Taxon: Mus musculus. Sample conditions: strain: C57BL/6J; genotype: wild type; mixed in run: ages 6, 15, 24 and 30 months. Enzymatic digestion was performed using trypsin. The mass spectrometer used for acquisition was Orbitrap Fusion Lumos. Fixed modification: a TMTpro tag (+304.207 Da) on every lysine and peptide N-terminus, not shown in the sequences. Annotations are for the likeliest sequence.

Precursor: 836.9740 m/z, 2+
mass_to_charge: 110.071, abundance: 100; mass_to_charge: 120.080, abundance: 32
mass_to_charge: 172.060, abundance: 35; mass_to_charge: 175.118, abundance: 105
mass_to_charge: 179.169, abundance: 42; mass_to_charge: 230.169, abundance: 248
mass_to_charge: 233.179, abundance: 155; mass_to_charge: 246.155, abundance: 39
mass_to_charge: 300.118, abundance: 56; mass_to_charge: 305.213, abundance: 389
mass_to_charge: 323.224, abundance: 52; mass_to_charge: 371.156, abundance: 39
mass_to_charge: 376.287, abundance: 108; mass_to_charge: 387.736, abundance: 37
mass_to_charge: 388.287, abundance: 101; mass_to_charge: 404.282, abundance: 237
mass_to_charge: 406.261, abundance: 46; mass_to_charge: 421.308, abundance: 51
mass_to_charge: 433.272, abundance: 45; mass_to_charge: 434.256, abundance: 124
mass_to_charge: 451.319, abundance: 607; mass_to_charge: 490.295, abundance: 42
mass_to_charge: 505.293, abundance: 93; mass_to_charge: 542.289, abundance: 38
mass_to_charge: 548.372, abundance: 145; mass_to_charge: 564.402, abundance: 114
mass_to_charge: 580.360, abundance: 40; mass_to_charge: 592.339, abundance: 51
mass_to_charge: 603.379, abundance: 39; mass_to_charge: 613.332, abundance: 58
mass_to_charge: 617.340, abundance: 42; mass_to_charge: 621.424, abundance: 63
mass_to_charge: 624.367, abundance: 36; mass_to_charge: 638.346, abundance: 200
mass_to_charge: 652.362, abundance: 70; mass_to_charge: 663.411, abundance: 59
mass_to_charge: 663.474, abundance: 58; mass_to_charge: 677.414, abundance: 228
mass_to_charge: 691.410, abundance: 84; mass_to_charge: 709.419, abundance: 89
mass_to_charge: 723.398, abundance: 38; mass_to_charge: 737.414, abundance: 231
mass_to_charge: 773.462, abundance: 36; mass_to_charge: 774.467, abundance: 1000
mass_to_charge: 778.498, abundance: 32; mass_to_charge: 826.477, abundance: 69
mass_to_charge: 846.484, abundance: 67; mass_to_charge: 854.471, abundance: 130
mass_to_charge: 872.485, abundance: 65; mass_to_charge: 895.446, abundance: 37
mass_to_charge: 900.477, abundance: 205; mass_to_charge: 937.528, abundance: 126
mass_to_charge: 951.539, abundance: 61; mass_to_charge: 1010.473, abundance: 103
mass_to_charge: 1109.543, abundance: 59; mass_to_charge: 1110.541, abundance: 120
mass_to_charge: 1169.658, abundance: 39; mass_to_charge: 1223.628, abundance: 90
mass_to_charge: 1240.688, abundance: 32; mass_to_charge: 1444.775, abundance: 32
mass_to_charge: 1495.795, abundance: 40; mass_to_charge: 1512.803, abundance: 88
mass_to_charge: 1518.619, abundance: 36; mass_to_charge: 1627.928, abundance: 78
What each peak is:
120.080  imm F
305.213  whole tag
406.261  a1
434.256  b1
451.319  y1
505.293  b2
564.402  y2
624.367  a3
652.362  b3
663.474  y3
723.398  b4
778.498  y4
895.446  b6
1010.473  b7
1109.543  b8
Best hit: EAFAGDDVIK
Confidence in the match: confident, 99%
Chemical formula: C63[13C]14H123N13[15N]4O23
Calculated mass: 1671.9329 Da
Precursor mass error: +0.3 ppm
Share of listed intensity explained: 26%
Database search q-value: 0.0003
Source protein: U3 small nucleolar RNA-associated protein 14 homolog A (Utp14a, Q640M1)
Protein positions: 594-603
Neutral mass: 1671.933 Da
Order not shown by the fragments: G5-D6